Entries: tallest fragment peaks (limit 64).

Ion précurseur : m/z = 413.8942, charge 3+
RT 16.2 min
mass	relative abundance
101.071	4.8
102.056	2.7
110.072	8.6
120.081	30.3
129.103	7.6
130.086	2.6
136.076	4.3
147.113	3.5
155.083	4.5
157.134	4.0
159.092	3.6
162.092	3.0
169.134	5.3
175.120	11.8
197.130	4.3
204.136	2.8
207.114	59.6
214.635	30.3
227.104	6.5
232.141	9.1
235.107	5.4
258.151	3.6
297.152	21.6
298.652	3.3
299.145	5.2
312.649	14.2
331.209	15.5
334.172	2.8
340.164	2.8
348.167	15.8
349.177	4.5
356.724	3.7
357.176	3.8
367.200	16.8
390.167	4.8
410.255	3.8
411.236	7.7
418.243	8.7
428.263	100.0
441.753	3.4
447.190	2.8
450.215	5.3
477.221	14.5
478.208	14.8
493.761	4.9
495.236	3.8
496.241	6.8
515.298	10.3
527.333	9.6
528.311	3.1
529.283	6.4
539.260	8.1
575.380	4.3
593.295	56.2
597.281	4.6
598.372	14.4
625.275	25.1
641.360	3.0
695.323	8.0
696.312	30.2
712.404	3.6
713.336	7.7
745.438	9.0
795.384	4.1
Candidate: QTQHFAVPVGR
Reliability: 99%
Modified residues: none
Formula: C55H86N18O15
Calculated monoisotopic mass: 1238.6520 Da
Error: +7.1 ppm
Bond coverage: 8 of 10
Protein match: Polysaccharide biosynthesis domain protein (DVU_0074, Q72FY9)
Residues: 58-68
Organism: Nitratidesulfovibrio vulgaris
Assignments: y4 (428.263); y4++ (214.635); immonium F (120.081); b6-NH3 (696.312); b5-NH3 (625.275); b6-H2O++ (348.167); y3 (331.209); b4-NH3 (478.208); b4-H2O (477.221); y6 (598.372); b5-H2O++ (312.649); y1 (175.120); y5 (527.333); y2 (232.141); y7 (745.438); immonium H (110.072); b6-H2O (695.323); b6 (713.336); y4-NH3 (411.236); internal VP-CO (169.134); a1 (101.071); internal VP (197.130); b7-NH3 (795.384); y4-H2O (410.255); b4 (495.236); b6++ (357.176); y8++ (441.753); b3-H2O (340.164)

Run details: Organisms in this study: Nitratidesulfovibrio vulgaris str. Hildenborough and Methanococcus maripaludis S2. Sample details: material: whole cells; medium: CCMA medium, anaerobic, 37 °C; time: stationary phase. Peptides were generated by digestion with trypsin. Note that the data were acquired on Orbitrap Exploris 480 with HCD fragmentation.